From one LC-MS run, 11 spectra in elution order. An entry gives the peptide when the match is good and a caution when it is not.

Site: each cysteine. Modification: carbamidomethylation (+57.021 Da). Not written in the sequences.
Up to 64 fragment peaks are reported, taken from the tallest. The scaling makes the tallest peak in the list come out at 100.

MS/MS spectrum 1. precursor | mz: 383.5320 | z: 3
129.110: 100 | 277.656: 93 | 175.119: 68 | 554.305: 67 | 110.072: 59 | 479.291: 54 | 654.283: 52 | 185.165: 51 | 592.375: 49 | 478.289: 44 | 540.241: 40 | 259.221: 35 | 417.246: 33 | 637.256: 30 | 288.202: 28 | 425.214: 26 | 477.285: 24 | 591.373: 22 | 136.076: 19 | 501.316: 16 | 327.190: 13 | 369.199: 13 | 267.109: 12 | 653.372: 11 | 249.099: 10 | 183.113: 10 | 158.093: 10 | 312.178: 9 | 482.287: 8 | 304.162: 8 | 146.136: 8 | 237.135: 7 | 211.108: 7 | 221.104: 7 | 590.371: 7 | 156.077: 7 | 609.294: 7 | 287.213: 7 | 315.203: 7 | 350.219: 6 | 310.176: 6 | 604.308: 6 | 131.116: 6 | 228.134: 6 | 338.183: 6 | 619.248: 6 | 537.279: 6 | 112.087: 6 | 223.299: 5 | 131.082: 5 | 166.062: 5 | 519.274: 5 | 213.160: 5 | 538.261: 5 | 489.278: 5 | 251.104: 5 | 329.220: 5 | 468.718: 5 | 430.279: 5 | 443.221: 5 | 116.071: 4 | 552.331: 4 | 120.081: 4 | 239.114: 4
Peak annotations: y(1) = 175.119; immonium H = 110.072; a(2) = 185.165; y(3) = 369.199; y(1)-NH3 = 158.093; y(2) = 312.178; y(4) = 482.287; y(5) 2+ = 310.176; immonium R-NH3 = 112.087; b(2) = 213.160; y(8) 2+ = 468.718
Suggested sequence: VIDSDHLGHR
Confidence: favoured, 80%

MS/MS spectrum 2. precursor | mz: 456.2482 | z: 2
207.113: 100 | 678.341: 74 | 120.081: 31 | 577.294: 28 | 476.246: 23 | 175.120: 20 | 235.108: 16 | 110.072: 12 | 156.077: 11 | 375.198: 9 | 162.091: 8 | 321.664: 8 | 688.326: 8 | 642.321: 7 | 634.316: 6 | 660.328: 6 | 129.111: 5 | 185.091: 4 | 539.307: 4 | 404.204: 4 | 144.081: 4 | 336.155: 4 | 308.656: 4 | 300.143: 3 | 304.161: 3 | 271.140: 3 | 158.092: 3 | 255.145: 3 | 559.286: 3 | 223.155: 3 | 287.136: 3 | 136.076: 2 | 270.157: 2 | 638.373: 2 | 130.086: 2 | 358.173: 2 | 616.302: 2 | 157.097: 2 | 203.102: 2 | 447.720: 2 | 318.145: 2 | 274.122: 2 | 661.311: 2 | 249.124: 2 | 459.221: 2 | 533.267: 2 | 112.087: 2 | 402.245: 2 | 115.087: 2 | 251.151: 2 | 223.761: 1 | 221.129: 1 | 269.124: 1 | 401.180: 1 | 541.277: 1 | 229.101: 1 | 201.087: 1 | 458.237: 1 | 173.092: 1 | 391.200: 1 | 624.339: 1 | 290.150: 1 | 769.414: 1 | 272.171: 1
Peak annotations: y(1) = 175.120; immonium H = 110.072; y(4) = 539.307; y(1)-NH3 = 158.092; y(4) 2+ = 270.157; y(5) = 638.373; b(3) = 274.122; immonium R-NH3 = 112.087; y(3) = 402.245; a(2) = 115.087; y(6) = 769.414
Suggested sequence: AAMVHINR
Confidence: favoured, 80%

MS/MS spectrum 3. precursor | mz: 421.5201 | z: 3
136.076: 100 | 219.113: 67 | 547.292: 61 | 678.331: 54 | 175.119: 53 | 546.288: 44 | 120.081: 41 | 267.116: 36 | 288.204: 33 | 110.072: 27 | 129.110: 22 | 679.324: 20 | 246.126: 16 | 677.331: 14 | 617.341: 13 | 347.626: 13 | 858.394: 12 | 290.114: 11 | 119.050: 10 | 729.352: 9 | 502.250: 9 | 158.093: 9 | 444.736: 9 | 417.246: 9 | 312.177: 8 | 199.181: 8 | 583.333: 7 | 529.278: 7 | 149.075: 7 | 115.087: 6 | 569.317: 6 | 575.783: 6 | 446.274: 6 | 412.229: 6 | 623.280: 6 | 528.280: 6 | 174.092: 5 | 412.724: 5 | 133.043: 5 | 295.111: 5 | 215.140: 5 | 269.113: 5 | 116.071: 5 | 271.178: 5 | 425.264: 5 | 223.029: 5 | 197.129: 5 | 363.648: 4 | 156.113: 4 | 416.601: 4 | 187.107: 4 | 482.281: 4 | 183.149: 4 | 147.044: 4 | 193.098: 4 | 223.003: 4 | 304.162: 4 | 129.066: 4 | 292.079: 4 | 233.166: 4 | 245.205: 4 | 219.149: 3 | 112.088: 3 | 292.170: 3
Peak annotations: y(1) = 175.119; immonium H = 110.072; y(7) = 858.394; y(6) = 729.352; y(1)-NH3 = 158.093; y(2) = 312.177; y(5) = 569.317; immonium C(cam) = 133.043; y(3) = 425.264; y(4) = 482.281; b(2) = 292.079; immonium R-NH3 = 112.088
Suggested sequence: MCIECSGIHR
Confidence: secure, 99%
Modified residues: only the fixed ones; Chemical formula: C49H83N17O16S3; Precursor error: +1.5 ppm; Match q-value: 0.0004

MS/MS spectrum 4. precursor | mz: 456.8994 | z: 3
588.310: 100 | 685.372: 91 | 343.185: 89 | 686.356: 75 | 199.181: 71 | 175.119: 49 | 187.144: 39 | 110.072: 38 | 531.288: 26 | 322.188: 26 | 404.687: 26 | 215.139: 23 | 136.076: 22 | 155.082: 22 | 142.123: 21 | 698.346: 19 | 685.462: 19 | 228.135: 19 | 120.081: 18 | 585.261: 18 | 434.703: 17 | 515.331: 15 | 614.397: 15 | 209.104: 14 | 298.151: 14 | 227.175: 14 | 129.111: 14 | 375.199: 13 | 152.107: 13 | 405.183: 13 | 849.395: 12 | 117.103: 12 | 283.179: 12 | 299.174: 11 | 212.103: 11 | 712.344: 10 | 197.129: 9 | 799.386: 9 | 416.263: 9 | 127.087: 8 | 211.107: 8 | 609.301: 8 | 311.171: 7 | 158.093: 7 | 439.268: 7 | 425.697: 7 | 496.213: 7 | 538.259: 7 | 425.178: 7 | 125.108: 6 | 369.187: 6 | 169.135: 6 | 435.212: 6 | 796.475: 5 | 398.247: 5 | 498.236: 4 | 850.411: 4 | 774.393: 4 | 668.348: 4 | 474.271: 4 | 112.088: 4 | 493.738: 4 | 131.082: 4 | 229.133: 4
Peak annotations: y(1) = 175.119; a(2) = 187.144; immonium H = 110.072; y(2) = 322.188; b(2) = 215.139; immonium F = 120.081; y(6) = 849.395; y(5) = 712.344; b(2)-H2O = 197.129; y(1)-NH3 = 158.093; immonium R-NH3 = 112.088; y(7) 2+ = 493.738
Suggested sequence: LTPAHHFQDFR
Confidence: probable, 85%
Modified residues: none; Chemical formula: C63H89N19O16; Precursor error: +2.1 ppm; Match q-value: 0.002; Protein's organism: Homo sapiens

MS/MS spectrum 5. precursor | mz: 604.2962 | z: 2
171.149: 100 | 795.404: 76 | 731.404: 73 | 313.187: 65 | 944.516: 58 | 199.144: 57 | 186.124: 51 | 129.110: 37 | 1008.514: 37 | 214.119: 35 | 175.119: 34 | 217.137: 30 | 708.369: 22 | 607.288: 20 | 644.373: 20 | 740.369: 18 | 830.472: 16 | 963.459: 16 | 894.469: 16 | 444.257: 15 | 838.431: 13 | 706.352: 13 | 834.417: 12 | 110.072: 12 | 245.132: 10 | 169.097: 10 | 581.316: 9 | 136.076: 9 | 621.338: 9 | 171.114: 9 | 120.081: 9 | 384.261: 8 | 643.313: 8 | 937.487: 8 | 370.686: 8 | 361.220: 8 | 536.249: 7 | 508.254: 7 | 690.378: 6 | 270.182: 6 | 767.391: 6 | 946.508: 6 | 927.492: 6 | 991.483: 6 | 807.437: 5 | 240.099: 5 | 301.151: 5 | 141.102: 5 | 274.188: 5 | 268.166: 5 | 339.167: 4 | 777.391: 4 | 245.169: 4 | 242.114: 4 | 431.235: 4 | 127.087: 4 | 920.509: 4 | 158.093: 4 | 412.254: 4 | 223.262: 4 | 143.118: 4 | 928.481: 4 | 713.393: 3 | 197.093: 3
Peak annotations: y(1) = 175.119; a(2) = 217.137; y(5) = 607.288; y(8) = 963.459; y(6) = 706.352; y(7) = 834.417; b(2) = 245.132; y(4) = 536.249; y(1)-NH3 = 158.093
Suggested sequence: MLEQVAMTER
Confidence: probable, 90%
Modified residues: none; Chemical formula: C49H86N14O17S2; Precursor error: +3.4 ppm; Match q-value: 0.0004; Protein's organism: Homo sapiens

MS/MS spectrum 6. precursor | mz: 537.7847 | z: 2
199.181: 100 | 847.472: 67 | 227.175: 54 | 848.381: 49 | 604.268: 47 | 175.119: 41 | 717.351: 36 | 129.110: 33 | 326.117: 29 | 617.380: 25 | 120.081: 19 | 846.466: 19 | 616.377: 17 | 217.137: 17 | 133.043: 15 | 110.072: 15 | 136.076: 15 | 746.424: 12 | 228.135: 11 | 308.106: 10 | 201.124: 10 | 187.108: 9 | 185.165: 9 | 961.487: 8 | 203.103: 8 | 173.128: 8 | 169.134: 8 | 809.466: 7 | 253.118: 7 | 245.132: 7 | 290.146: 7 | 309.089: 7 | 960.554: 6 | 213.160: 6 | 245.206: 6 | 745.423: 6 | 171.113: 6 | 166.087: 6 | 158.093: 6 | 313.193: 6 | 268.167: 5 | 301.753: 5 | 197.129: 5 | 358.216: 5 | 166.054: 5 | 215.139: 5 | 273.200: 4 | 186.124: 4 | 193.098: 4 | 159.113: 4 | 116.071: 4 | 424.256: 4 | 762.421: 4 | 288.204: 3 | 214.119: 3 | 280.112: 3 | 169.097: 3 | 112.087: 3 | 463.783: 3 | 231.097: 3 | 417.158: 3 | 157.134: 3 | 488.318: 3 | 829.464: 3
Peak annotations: a(2) = 199.181; b(2) = 227.175; y(5) = 604.268; y(1) = 175.119; y(6) = 717.351; int(LM-CO) = 217.137; int(LM) = 245.132; y(2) = 290.146; int(LG) = 171.113; y(1)-NH3 = 158.093; b(3) = 358.216; immonium R-NH3 = 112.087
Suggested sequence: LLMLGQEDR
Confidence: secure, 99%
Modified residues: none; Chemical formula: C45H79N13O15S; Precursor error: +0.9 ppm; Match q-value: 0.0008; Protein's organism: Homo sapiens

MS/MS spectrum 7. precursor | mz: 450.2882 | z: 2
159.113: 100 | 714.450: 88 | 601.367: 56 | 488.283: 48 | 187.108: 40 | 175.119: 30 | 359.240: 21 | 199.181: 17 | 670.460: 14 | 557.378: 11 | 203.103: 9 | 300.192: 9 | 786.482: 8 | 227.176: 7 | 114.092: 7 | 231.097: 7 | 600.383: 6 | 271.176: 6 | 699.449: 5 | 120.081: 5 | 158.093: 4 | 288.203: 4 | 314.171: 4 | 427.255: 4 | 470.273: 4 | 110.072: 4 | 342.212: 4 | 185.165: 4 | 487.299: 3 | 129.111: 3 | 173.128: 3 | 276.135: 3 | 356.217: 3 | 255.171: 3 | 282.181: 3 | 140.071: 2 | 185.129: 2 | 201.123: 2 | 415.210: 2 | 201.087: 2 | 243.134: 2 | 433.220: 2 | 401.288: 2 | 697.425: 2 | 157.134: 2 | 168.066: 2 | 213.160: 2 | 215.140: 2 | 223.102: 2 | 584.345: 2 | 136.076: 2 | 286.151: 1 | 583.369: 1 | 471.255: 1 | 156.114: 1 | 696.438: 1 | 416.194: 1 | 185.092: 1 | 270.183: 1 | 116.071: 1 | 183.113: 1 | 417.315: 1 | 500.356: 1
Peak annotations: y(1) = 175.119; y(3) = 359.240; b(3) = 300.192; y(7) = 786.482; y(5) = 600.383; y(2)-NH3 = 271.176; y(6) = 699.449; y(1)-NH3 = 158.093; y(2) = 288.203; y(4)-NH3 = 470.273; y(3)-NH3 = 342.212; y(4) = 487.299; a(2) = 173.128; b(3)-H2O = 282.181; b(2) = 201.123; b(2)-H2O = 183.113
Suggested sequence: ISVLQAIR
Confidence: secure, 99%
Modified residues: none; Chemical formula: C40H74N12O11; Precursor error: +2.0 ppm; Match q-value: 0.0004; Protein's organism: Homo sapiens

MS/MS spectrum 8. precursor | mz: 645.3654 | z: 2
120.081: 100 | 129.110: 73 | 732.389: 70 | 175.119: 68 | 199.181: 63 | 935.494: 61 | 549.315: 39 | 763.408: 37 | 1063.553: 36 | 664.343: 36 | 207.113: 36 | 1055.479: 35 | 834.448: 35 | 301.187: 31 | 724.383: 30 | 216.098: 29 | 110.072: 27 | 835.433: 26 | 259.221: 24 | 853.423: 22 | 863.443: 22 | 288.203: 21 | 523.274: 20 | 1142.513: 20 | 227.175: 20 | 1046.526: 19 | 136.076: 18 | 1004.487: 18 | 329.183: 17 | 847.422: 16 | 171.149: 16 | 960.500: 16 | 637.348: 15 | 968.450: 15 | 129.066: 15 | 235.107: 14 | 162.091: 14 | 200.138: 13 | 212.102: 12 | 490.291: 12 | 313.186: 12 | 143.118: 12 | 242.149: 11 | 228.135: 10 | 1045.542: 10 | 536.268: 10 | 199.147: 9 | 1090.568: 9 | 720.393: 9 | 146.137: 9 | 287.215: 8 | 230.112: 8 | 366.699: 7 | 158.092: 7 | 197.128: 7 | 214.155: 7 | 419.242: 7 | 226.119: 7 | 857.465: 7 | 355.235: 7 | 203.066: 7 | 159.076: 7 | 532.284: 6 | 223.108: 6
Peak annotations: immonium F = 120.081; y(1) = 175.119; a(2) = 199.181; y(8) = 935.494; y(4) = 549.315; y(6) = 763.408; y(9) = 1063.553; y(5) = 664.343; y(7) = 834.448; b(7)-NH3 = 724.383; y(9)-H2O 2+ = 523.274; b(2) = 227.175; y(9)-NH3 = 1046.526; int(QT-H2O) = 212.102; int(IQ) = 242.149; y(9)-H2O = 1045.542; int(QT) = 230.112; y(1)-NH3 = 158.092; int(IQ-CO) = 214.155; b(3) = 355.235; y(9) 2+ = 532.284
Suggested sequence: IIQTAVDQFVR
Confidence: secure, 99%
Modified residues: none; Chemical formula: C58H96N16O17; Precursor error: +1.8 ppm; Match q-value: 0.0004; Protein's organism: Homo sapiens

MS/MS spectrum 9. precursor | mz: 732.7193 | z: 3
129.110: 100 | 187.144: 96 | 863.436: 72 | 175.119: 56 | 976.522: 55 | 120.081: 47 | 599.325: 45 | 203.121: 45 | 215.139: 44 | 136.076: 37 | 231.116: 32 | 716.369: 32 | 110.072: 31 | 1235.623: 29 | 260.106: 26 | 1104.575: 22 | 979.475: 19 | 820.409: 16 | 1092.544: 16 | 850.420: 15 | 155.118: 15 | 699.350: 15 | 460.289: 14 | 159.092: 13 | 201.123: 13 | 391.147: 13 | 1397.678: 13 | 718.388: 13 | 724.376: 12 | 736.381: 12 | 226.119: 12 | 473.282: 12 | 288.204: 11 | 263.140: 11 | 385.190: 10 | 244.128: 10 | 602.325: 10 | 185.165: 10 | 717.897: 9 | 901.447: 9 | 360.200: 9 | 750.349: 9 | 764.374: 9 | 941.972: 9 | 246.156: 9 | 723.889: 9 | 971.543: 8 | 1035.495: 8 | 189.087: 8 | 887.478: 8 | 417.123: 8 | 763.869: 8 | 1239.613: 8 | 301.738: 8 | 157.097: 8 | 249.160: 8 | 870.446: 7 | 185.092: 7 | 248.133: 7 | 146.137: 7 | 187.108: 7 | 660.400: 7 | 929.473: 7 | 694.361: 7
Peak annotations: a(2) = 187.144; y(1) = 175.119; immonium F = 120.081; y(5) = 599.325; b(2) = 215.139; immonium H = 110.072; b(11) = 1104.575; y(8) = 979.475; y(14) 2+ = 820.409; y(9) = 1092.544; y(7) = 850.420; y(12) 2+ = 699.350; y(12) = 1397.678; y(6) = 736.381; int(VGS-H2O) = 226.119; int(VGS) = 244.128; y(13) 2+ isotope = 764.374; y(17) 2+ = 941.972; y(13) 2+ = 763.869; y(10) = 1239.613
Suggested sequence: TIVGSVLEGTFLENHPQAQR
Confidence: secure, 99%
Modified residues: none; Chemical formula: C96H154N28O31; Precursor error: +1.2 ppm; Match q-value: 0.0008; Protein's organism: Homo sapiens

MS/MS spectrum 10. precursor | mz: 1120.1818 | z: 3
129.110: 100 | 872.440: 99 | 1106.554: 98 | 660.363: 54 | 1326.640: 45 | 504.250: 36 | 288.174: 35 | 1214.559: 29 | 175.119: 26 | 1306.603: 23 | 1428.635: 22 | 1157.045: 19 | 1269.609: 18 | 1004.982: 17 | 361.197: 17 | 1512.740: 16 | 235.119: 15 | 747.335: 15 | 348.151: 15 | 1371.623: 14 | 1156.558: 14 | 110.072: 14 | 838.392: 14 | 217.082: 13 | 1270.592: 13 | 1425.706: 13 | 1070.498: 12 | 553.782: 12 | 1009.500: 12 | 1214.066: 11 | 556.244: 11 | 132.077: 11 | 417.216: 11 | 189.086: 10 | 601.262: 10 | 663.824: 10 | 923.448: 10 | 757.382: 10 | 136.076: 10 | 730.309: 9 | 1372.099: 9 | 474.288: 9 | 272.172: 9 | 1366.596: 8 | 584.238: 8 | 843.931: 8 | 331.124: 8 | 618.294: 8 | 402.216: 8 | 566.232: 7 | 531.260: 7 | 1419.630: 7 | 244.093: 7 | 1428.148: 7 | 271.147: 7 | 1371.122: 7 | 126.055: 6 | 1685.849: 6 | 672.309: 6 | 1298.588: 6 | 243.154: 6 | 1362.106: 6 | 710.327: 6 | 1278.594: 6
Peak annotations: y(14) = 1326.640; y(1) = 175.119; y(13) = 1269.609; y(16) = 1512.740; immonium H = 110.072; y(15) = 1425.706; y(4) = 417.216; y(14) 2+ = 663.824; immonium Y = 136.076; y(6) = 531.260
Suggested sequence: S(ph)PLDKDT(ph)YPPSASVVGASVGGHRHPPGGGGGQR as its M+1 isotope
Confidence: outside chance, 20%
Close rivals: S(ph)PLDKDTYPPSAS(ph)VVGASVGGHRHPPGGGGGQR as its M+1 isotope (outside chance, 10%); S(ph)PLDKDTY(ph)PPSASVVGASVGGHRHPPGGGGGQR as its M+1 isotope (outside chance, 10%); S(ph)PLDKDTYPPS(ph)ASVVGASVGGHRHPPGGGGGQR as its M+1 isotope (outside chance, 10%)

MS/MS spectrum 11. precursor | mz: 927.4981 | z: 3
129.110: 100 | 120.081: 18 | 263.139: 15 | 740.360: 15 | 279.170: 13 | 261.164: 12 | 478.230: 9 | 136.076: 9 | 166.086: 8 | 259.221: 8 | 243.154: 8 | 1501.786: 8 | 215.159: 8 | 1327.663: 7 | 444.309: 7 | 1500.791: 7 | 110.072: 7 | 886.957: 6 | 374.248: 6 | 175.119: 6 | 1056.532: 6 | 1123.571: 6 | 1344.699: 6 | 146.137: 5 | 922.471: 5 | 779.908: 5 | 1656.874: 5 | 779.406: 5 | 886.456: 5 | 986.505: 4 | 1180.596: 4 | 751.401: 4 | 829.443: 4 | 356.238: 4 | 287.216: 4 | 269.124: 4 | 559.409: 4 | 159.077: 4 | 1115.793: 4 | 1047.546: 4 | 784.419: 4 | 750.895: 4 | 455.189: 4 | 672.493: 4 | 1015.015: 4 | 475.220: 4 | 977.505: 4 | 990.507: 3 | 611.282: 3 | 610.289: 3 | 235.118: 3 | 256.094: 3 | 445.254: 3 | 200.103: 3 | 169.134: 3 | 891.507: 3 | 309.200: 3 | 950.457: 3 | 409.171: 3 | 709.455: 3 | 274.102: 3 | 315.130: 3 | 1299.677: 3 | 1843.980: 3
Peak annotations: no assignments
Suggested sequence: no peptide assigned

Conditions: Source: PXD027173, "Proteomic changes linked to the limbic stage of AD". Taxon: Homo sapiens. The sample: material: brain tissue, entorhinal cortex; clinical group: Alzheimer's disease (Braak stage III-IV); extract: NAS-d3 chemical acetylation, unenriched peptides (global proteome and acetylome). Protein digestion was performed with trypsin. Acquisition: HCD on Q Exactive HF.